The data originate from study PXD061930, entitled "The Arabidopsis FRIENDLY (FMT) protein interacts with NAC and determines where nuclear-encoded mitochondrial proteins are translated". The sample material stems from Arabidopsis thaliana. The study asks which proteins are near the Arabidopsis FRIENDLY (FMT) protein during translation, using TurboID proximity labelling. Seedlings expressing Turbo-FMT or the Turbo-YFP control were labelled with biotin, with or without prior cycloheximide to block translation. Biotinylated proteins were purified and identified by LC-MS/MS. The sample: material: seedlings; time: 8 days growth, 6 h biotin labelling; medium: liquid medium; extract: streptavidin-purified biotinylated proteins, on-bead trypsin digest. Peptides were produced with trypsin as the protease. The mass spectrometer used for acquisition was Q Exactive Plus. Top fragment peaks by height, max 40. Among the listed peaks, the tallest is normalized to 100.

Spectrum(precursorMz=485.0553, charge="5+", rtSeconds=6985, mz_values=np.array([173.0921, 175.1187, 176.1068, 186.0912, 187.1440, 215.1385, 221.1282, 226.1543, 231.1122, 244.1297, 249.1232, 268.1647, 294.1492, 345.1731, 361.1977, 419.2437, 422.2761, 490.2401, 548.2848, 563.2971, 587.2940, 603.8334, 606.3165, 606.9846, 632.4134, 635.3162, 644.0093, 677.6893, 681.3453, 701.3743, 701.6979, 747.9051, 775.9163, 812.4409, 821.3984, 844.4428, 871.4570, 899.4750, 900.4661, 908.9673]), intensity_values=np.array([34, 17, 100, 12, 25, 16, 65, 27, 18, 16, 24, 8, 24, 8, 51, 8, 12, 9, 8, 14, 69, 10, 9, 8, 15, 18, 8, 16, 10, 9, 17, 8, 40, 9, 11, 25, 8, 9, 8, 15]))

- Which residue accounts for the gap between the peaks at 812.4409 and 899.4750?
  The peaks are 87.0341 apart, matching serine (S) with residue mass 87.0320.

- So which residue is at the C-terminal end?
  R, that is, arginine.

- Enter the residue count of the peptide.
  21 amino acid residues.

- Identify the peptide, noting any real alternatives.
  FTAATLEHGMRPPISPKPEWR
Estimated probability: 99%

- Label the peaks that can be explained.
  * 175.12 = y1 +R
* 361.20 = y2 +W
* 490.24 = y3 +E
* 587.29 = y4 +P
* 294.15 = y4(2+)
* 812.44 = y6 +PK
* 899.48 = y7 +S
* 603.83 = y10(2+) +PPI
* 775.92 = y13(2+) +GMR
* 844.44 = y14(2+) +H
* 563.30 = y14(3+)
* 908.97 = y15(2+) +E
* 606.32 = y15(3+)
* 644.01 = y16(3+) +L
* 677.69 = y17(3+) +T
* 701.37 = y18(3+) +A
* 249.12 = b2 +FT
* 231.11 = b2-H2O
* 221.13 = a2
* 173.09 = int. TA
* 187.14 = int. TL-CO
* 215.14 = int. TL
* 226.15 = int. PK
* 244.13 = int. TAA
* 345.17 = int. GMR

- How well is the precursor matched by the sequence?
  That is an error of -0.9 ppm, since the calculated m/z is 485.0557.

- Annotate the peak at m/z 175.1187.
  The ion y1 gives the peak at m/z 175.1187; it corresponds to the last residue (R), charge 1+.

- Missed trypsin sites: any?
  No missed sites.

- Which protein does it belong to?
  Phosphoenolpyruvate carboxylase 1 (PPC1, Q9MAH0), residues 690 to 710; number of other genes with the same peptide: 1.